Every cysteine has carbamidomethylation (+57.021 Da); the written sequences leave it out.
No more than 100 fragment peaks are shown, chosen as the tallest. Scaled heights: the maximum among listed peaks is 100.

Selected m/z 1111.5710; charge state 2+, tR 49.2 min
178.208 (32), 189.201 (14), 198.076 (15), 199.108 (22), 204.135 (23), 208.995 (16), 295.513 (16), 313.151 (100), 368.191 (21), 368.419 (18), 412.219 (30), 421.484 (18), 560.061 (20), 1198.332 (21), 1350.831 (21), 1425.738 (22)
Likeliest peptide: (+26)-TANVLGESFDFINKIDEVGK
Match confidence: possible, 40%
Alternative assignments: none
Neutral mass: 2221.127 Da
Fragment assignments: [(199.108, "b2"), (204.135, "y2"), (313.151, "b3"), (412.219, "b4")]

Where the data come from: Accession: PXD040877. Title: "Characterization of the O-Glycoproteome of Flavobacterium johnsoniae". The analysed material came from Flavobacterium johnsoniae UW101. Sample details: strain: UW101; extract: SDS-PAGE gel bands, trypsin digest. The digesting enzyme was trypsin. Instrument for these spectra: Orbitrap Fusion Lumos.